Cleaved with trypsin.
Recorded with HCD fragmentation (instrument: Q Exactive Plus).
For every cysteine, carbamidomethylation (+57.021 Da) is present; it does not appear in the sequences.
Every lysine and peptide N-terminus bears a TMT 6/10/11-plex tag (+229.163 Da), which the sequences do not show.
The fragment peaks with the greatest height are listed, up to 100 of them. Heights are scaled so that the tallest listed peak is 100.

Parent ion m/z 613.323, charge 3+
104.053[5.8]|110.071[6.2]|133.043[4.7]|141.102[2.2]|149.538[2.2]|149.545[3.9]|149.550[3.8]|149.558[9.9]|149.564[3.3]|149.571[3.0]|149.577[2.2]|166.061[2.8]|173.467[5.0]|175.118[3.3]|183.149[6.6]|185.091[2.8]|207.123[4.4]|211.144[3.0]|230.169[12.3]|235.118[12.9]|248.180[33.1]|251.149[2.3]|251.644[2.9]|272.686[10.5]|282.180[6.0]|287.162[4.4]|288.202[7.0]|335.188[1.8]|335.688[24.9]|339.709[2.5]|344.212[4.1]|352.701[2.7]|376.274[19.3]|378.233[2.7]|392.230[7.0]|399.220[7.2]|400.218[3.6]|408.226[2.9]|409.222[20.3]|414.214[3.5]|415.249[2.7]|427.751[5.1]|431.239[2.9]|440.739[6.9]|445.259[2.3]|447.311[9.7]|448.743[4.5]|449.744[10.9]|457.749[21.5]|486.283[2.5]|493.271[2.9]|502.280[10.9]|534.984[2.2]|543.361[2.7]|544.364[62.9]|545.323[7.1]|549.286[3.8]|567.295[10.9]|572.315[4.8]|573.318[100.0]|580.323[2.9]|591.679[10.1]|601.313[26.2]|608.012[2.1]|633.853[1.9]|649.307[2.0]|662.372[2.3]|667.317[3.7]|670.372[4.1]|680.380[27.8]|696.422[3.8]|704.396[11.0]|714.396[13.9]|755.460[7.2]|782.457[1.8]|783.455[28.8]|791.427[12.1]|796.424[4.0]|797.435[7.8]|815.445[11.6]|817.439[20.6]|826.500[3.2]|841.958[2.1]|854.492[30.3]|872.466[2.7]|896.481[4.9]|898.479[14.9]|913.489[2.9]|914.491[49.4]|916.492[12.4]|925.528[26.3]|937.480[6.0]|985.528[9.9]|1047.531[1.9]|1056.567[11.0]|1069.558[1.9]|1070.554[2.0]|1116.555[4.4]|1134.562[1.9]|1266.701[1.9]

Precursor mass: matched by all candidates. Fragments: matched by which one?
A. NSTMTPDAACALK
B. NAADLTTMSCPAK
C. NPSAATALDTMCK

B. Matched b and y ions stand at 3 for A, 16 for B and 4 for C.

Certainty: very strong
Identified fragments:
ion	m/z
M immonium	104.053
C(cam) immonium	133.043
cleaved tag	230.169
y3++	272.686
b1	344.212
y4++	352.701
y1	376.274
b2	415.249
y2	447.311
b3	486.283
y3	544.364
a4	573.318
b4	601.313
y4	704.396
b5	714.396
y5	791.427
b6-H2O	797.435
b6	815.445
b7-H2O	898.479
b7	916.492
b8	1047.531
b9-H2O	1116.555
b9	1134.562